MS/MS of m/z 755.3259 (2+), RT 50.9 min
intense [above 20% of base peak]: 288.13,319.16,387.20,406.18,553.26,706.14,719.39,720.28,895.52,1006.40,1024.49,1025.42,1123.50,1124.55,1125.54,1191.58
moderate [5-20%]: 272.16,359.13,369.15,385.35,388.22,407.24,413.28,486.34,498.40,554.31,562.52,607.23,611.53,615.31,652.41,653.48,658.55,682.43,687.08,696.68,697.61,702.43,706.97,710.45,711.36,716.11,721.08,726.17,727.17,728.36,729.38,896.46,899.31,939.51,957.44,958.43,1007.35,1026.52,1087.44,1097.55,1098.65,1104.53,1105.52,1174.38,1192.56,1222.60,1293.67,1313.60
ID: SEAVVEY[Phospho]VFSGSR
Assignment confidence: fairly high
Lower-ranked matches: none
Modifications: phosphorylation on Y7 | Chemical formula: C63H97N16O25P | Calculated mass: 1508.6548 Da | Mass error: -11.6 ppm | Share of listed intensity explained: 59% | Cleavages seen: 9 of 12 | Protein: Staphylococcal nuclease domain-containing protein 1 (SND1, Q7KZF4) | Organism: Homo sapiens | Precursor neutral mass: 1508.637 Da | Residues whose order the peaks leave open: S1-E2, G11-R13
What each peak is: 288.13 [b3]; 319.16 [y3]; 359.13 [a4]; 369.15 [b4-H2O]; 387.20 [b4]; 406.18 [y4]; 407.24 [y4 13C]; 486.34 [b5]; 553.26 [y5]; 554.31 [y5 13C]; 562.52 [y9++]; 615.31 [b6]; 652.41 [y6]; 895.52 [y7]; 896.46 [y7 13C]; 939.51 [b8-H2O]; 957.44 [b8]; 958.43 [b8 13C]; 1006.40 [y8-H2O]; 1024.49 [y8]; 1025.42 [y8 13C]; 1104.53 [b9]; 1123.50 [y9]; 1124.55 [y9 13C]; 1191.58 [b10]; 1192.56 [b10 13C]; 1222.60 [y10]; 1293.67 [y11]

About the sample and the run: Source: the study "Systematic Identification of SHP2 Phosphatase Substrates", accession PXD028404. This sample is of Homo sapiens origin. The sample: strain: HEK293 SHP2 knockout; material: cells; genotype: SHP2 C459S/D425A substrate-trapping mutant; treatment: EGF; extract: global, PT66 phosphotyrosine antibody and PolyMAC enrichment. Digestion protease: trypsin. Peptides were fragmented with CID and the spectra were recorded on LTQ Orbitrap Velos. Fragment m/z values are accurate only to about 0.5.